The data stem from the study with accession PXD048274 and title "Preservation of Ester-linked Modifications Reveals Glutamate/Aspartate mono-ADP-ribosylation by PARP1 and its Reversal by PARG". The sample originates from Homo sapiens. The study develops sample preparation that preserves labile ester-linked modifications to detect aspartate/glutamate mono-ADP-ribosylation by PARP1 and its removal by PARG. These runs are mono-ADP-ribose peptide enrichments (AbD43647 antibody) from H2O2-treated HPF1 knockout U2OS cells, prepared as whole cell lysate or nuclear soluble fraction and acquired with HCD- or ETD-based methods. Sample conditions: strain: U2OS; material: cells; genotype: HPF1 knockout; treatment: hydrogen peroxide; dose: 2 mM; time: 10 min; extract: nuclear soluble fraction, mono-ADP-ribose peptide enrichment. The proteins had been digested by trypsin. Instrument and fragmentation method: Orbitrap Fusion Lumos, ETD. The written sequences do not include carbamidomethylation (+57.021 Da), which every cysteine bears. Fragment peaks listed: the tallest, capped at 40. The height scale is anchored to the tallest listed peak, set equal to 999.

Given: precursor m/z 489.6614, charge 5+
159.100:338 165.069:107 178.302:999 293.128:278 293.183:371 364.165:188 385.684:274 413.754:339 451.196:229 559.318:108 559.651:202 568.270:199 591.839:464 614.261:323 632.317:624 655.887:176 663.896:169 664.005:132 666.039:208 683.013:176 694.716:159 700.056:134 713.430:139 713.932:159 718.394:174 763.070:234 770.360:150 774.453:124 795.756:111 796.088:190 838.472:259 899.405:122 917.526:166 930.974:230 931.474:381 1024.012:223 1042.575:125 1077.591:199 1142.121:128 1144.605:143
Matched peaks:
* 159.100 = z1
* 293.183 = z5^2
* 413.754 = z7^2
* 591.839 = z10^2
* 655.887 = z11^2
* 838.472 = z14^2
* 559.318 = z14^3
* 694.716 = z17^3
* 718.394 = z18^3
* 165.069 = c1
* 293.128 = c2
* 364.165 = c3
* 451.196 = c4
* 614.261 = c5
* 770.360 = c6
* 385.684 = c6^2
* 899.405 = c7
* 568.270 = c9^2
* 632.317 = c10^2
* 930.974 = c15^2
* 763.070 = c19^3
* 559.651 = z14^3 13C
* 931.474 = c15^2 13C
Proposed peptides:
1. M(ox)QASYREHVKEVQQLQGKIR (firm)
Modified residues: oxidation on M1; Molecular formula: C104H174N34O32S; Calculated monoisotopic mass: 2443.2754 Da; Error: -2.0 ppm; Matched intensity: 63%; Bonds covered: 12 of 19; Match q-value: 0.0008; Protein: Ribosome-binding protein 1 (RRBP1, Q9P2E9); Organism: Homo sapiens; Neutral mass: 2443.271 Da; Stretches of unproven order: H8-V9, E11-Q13, Q14-L15, Q16-I19